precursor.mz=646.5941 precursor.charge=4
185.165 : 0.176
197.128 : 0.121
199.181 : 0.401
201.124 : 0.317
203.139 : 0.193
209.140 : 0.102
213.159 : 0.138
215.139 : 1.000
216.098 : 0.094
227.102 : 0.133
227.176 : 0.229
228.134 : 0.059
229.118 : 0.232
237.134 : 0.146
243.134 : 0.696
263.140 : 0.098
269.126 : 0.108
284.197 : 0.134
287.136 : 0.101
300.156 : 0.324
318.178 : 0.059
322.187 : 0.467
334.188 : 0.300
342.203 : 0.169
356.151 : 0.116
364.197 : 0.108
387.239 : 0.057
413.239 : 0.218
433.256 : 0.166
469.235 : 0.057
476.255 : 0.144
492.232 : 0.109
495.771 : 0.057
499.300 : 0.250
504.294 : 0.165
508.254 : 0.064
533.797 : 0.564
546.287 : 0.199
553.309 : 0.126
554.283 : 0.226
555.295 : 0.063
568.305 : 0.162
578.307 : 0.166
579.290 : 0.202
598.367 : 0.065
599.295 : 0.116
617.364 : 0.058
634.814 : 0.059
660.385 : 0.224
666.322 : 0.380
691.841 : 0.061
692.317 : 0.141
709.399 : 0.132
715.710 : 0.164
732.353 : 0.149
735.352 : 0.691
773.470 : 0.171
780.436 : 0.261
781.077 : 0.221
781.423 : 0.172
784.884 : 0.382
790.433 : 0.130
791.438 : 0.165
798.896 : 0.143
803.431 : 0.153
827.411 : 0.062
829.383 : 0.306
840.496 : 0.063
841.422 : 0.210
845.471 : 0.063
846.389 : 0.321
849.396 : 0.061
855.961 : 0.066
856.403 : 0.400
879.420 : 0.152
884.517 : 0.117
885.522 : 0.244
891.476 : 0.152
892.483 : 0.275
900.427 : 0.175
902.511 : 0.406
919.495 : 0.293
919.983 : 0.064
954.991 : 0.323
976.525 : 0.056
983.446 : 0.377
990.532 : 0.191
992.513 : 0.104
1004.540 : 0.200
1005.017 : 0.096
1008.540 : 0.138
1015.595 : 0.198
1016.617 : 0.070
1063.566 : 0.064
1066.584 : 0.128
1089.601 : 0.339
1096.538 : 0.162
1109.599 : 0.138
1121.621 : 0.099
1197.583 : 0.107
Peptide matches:
- LEPVHVAGVLVSNATLHNADEIER, 0.99
Theoretical neutral mass: 2582.3453 Da; Bond coverage: 16 of 23; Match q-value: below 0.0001; Source protein: DNA ligase (ligA, Q8XBL5); Observed mass: 2582.347 Da; Stretches of unproven order: L1-E2, P3-V4, A7-G8, A19-D20, E21-R24
Peaks accounted for: y4 at 546.287, y6 +AD at 732.353, y7 +N at 846.389, y8 +H at 983.446, y8^2+ at 492.232, y9 +L at 1096.538, y10 +T at 1197.583, y10^2+ at 599.295, y11^2+ +A at 634.814, y12^2+ +N at 691.841, y13^2+ +S at 735.352, y14^2+ +V at 784.884, y15^2+ +L at 841.422, y18^2+ +AGV at 954.991, y19^2+ +V at 1004.540, y20^3+ +H at 715.710, y22^3+ +PV at 781.077, b2 +LE at 243.134, b8 at 803.431, b9 +V at 902.511, b10 +L at 1015.595, y2-NH3 at 287.136, b10-H2O^2+ at 499.300, a2 at 215.139, int(VAG) at 228.134, int(PVH) at 334.188, int(PVHV) at 433.256, int(PVHVA) at 504.294

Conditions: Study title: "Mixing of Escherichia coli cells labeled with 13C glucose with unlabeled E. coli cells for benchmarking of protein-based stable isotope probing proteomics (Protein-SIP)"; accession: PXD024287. The sample originates from Escherichia coli. Benchmark for protein-based stable isotope probing (Protein-SIP) algorithms. Escherichia coli was grown to near-complete labeling on M9 glucose in which 1% or 10% of the glucose was single-carbon (13C2) or fully labeled (13C1-6) 13C glucose, in triplicate cultures. Labeled cells were then mixed with unlabeled cells at fixed ratios (50% to 99% unlabeled) to test quantification of partial labeling. The sample: strain: K-12; material: cell pellet; medium: M9 minimal medium with glucose. The proteins had been digested by trypsin. Instrument = Q Exactive Plus; fragmentation = HCD.